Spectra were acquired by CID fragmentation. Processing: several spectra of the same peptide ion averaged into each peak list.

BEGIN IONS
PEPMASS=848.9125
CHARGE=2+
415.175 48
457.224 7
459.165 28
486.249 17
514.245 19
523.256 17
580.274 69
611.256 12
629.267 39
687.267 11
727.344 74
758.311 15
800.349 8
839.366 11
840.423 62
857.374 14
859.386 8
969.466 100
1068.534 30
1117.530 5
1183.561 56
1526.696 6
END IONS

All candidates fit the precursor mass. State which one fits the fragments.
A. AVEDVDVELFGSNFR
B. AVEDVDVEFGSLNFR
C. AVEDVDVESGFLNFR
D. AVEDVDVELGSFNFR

A fits best.

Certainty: 99%
Annotated peaks:
m/z 523.256: y4
m/z 580.274: y5
m/z 727.344: y6
m/z 840.423: y7
m/z 969.466: y8
m/z 1068.534: y9
m/z 1183.561: y10
m/z 1526.696: y13
m/z 415.175: b4
m/z 514.245: b5
m/z 629.267: b6
m/z 857.374: b8
m/z 1117.530: b10
m/z 611.256: b6-H2O
m/z 839.366: b8-H2O
m/z 486.249: a5
m/z 457.224: int(DVEL)
m/z 459.165: int(EDVD)